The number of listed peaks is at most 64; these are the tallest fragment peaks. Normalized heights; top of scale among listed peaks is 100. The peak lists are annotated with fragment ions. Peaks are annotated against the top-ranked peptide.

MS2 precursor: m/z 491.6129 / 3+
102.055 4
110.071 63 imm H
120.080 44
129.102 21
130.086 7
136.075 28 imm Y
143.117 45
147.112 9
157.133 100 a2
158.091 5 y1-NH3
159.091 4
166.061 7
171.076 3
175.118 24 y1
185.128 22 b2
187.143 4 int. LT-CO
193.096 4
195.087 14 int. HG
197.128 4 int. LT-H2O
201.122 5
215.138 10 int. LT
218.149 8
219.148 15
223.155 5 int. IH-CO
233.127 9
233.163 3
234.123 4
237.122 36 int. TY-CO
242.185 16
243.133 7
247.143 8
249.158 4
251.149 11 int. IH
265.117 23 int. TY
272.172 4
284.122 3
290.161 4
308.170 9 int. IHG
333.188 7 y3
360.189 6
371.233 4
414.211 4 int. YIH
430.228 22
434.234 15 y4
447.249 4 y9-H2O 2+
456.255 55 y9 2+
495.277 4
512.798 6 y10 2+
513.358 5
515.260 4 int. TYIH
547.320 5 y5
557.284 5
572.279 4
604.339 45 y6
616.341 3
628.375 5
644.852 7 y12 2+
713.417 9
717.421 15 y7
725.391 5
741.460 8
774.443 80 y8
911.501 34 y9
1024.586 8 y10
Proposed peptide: ALTYIHGIGLTSAR - high
PTMs: none | Calculated mass: 1471.8147 Da | Precursor error: +1.5 ppm | Matched intensity: 67% | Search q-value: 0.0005 | Termini: one end was not made by the enzyme

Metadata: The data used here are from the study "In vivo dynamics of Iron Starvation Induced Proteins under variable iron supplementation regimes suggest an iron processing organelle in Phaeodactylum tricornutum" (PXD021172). The sample was prepared from Phaeodactylum tricornutum. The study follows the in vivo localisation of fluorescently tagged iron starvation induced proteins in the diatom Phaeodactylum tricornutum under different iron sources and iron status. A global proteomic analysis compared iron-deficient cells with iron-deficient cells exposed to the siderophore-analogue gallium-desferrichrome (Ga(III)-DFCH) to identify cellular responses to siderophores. Sample details: material: cells. Protein digestion was performed with trypsin. MS/MS acquired on Q Exactive Plus.